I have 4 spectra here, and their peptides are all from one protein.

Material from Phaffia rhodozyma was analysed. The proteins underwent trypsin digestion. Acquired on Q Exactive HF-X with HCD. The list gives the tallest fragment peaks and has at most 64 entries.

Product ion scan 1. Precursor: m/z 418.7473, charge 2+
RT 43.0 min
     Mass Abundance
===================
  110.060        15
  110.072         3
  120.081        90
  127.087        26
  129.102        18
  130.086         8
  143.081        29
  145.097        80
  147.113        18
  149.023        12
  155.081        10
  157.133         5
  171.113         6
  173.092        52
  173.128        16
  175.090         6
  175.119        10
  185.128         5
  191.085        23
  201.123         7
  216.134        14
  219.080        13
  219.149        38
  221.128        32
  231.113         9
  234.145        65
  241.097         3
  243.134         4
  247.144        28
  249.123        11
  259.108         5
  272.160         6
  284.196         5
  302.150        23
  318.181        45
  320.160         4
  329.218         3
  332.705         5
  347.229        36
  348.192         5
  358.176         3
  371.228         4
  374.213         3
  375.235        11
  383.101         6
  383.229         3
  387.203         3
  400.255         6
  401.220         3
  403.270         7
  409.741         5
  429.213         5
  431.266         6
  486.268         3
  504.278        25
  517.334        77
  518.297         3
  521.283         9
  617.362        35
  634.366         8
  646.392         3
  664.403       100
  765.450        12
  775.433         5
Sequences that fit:
1. ATFVALSK (0.99)
What each peak is:
m/z 664.403: y6
m/z 120.081: imm F
m/z 145.097: a2
m/z 517.334: y5
m/z 234.145: y2
m/z 173.092: b2
m/z 318.181: int. FVA
m/z 219.149: int. FV-CO
m/z 347.229: y3
m/z 221.128: int. TF-CO
m/z 247.144: int. FV
m/z 302.150: b3-H2O
m/z 129.102: y1-H2O
m/z 147.113: y1
m/z 216.134: y2-H2O
m/z 765.450: y7
m/z 249.123: int. TF
m/z 155.081: b2-H2O
m/z 231.113: int. TF-H2O
m/z 130.086: y1-NH3
m/z 201.123: y4-NH3^2
m/z 171.113: int. VA
m/z 272.160: int. ALS
m/z 431.266: int. FVAL
m/z 400.255: y4-H2O
m/z 185.128: int. AL
m/z 284.196: int. VAL
m/z 157.133: int. AL-CO
m/z 332.705: y6^2
m/z 348.192: int. TFV
m/z 409.741: p-H2O^2
m/z 371.228: int. VALS
m/z 320.160: b3
m/z 383.229: y7^2
m/z 646.392: y6-H2O
m/z 401.220: b4-H2O
m/z 329.218: y3-H2O

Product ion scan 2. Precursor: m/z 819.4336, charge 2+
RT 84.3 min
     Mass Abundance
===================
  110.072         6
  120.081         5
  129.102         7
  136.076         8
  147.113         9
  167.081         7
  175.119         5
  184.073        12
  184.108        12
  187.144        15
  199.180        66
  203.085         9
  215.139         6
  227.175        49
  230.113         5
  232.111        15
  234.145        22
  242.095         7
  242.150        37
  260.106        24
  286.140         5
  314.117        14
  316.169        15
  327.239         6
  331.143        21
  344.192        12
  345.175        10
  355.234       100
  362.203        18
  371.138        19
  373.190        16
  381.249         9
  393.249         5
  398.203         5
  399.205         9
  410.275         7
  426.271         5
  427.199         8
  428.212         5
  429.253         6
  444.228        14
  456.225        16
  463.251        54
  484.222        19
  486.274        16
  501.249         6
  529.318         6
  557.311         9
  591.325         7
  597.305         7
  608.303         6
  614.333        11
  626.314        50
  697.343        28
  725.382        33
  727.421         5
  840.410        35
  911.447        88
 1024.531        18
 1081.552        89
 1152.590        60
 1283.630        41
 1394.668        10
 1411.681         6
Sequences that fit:
1. LLQMAGIADVYTQSK (0.99)
What each peak is:
m/z 355.234: b3
m/z 1081.552: y10
m/z 911.447: y8
m/z 199.180: a2
m/z 1152.590: y11
m/z 463.251: y4
m/z 626.314: y5
m/z 227.175: b2
m/z 1283.630: y12
m/z 242.150: int. LQ
m/z 840.410: y7
m/z 725.382: y6
m/z 697.343: y13-H2O^2
m/z 260.106: int. QM
m/z 234.145: y2
m/z 331.143: int. QMA
m/z 1024.531: y9
m/z 362.203: y3
m/z 456.225: y8^2
m/z 486.274: b4
m/z 373.190: int. LQM
m/z 232.111: int. QM-CO
m/z 444.228: int. LQMA
m/z 344.192: y3-H2O
m/z 614.333: b6
m/z 345.175: y3-NH3
m/z 1394.668: y13-NH3
m/z 147.113: y1
m/z 203.085: int. MA
m/z 557.311: b5
m/z 136.076: imm Y
m/z 129.102: y1-H2O
m/z 597.305: b6-NH3
m/z 529.318: a5
m/z 608.303: y5-H2O
m/z 1411.681: y13
m/z 327.239: a3
m/z 727.421: b7
m/z 230.113: int. TQ
m/z 286.140: int. ADV

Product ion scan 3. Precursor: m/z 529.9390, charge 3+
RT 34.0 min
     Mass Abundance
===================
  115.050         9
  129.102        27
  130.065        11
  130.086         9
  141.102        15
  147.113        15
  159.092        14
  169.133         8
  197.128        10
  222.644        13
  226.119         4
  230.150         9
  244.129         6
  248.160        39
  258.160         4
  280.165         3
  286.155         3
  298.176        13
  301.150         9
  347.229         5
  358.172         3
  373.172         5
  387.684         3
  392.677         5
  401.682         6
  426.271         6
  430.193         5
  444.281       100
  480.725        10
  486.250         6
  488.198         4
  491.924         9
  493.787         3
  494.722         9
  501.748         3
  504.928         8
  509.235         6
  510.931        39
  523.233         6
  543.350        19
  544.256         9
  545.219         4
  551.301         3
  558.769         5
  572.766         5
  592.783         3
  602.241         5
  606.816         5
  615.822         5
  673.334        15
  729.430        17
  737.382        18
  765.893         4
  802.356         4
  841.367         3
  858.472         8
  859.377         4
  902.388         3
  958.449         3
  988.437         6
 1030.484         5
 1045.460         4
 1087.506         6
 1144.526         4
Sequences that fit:
1. K[GG]DEDKEWVPVTK (0.99)
What each peak is:
m/z 444.281: y4
m/z 248.160: y2
m/z 129.102: y1-H2O
m/z 543.350: y5
m/z 729.430: y6
m/z 147.113: y1
m/z 673.334: y11^2
m/z 159.092: imm W
m/z 298.176: int. PVT
m/z 222.644: y4^2
m/z 197.128: int. VP
m/z 230.150: y2-H2O
m/z 130.086: y1-NH3
m/z 858.472: y7
m/z 169.133: int. VP-CO
m/z 244.129: int. DK
m/z 523.233: b7^2
m/z 426.271: y4-H2O
m/z 606.816: y10-H2O^2
m/z 430.193: b6^2
m/z 572.766: b8^2
m/z 347.229: y3
m/z 373.172: int. EDK
m/z 615.822: y10^2
m/z 602.241: b4
m/z 258.160: int. WV-CO
m/z 859.377: b6
m/z 1045.460: b7
m/z 1144.526: b8
m/z 488.198: int. DEDK
m/z 493.787: y8^2
m/z 551.301: y9^2
m/z 358.172: b2
m/z 280.165: int. PVT-H2O
m/z 841.367: b6-H2O
m/z 286.155: int. WV

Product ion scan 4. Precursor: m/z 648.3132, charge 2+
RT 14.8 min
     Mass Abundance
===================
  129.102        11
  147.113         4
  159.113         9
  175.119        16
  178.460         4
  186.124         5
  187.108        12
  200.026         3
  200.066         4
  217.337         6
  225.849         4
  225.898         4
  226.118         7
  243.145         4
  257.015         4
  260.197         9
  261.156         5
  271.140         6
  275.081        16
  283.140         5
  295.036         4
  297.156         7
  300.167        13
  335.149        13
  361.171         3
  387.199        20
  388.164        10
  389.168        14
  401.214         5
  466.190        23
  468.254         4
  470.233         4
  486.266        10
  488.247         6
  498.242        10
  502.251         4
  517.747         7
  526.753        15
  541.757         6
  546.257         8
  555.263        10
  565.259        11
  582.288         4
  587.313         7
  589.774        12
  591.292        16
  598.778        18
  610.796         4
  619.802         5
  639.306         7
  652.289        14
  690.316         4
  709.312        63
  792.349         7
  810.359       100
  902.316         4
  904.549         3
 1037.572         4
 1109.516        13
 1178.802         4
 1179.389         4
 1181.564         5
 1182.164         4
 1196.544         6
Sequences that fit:
1. VSGK[GG]TGSVMC[Carbamidomethyl]R (0.99)
What each peak is:
m/z 810.359: y7
m/z 709.312: y6
m/z 466.190: y3
m/z 387.199: int. SGK[GG]
m/z 598.778: y10^2
m/z 175.119: y1
m/z 526.753: y8^2
m/z 652.289: y5
m/z 300.167: int. GK[GG]
m/z 335.149: y2
m/z 1109.516: y9
m/z 589.774: y10-H2O^2
m/z 187.108: b2
m/z 565.259: y4
m/z 555.263: y9^2
m/z 486.266: b4
m/z 159.113: a2
m/z 546.257: y9-H2O^2
m/z 792.349: y7-H2O
m/z 587.313: b5
m/z 639.306: p-H2O^2
m/z 226.118: b3-H2O
m/z 517.747: y8-H2O^2
m/z 488.247: int. SGK[GG]T
m/z 1196.544: y10
m/z 401.214: int. GK[GG]T
m/z 468.254: b4-H2O

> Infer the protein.
Small ribosomal subunit protein uS5 (rps2, Q9C1U8).

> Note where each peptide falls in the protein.
KDEDKEWVPVTK (36-47), VSGKTGSVMCR (165-175), LLQMAGIADVYTQSK (194-208), ATFVALSK (220-227).

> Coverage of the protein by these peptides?
Coverage 18% (46/262 residues).